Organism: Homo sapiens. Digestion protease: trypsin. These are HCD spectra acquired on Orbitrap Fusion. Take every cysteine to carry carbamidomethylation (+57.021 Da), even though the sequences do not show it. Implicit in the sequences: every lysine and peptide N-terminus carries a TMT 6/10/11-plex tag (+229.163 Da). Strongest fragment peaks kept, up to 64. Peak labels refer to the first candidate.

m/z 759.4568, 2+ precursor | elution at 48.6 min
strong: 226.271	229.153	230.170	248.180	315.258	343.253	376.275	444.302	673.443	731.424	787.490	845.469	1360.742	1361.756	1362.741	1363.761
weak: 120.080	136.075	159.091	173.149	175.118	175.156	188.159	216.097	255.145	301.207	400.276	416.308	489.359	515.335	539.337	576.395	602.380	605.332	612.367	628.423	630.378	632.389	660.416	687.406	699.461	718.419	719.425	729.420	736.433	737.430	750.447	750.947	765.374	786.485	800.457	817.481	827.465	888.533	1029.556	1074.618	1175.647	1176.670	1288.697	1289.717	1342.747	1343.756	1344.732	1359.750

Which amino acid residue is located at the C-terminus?
Lysine, i.e. K.

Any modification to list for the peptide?
Nope.

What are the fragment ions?
y1 (376.275); y2 (489.359); y3 (576.395); y4 (673.443); y5 (787.490); y6 (888.533); y7 (1074.618); b1 (343.253); b2 (444.302); b3 (630.378); b4 (731.424); b5 (845.469); b7 (1029.556); b3-H2O (612.367); b5-H2O (827.465); a1 (315.258); a2 (416.308); a3 (602.380); a5 (817.481); precursor-H2O²⁺ (750.447); precursor-NH3²⁺ (750.947); int. TN (216.097); imm W (159.091); cleaved tag (230.170)

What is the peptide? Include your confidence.
LTWTNPSIK (0.99)

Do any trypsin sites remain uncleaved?
No missed sites.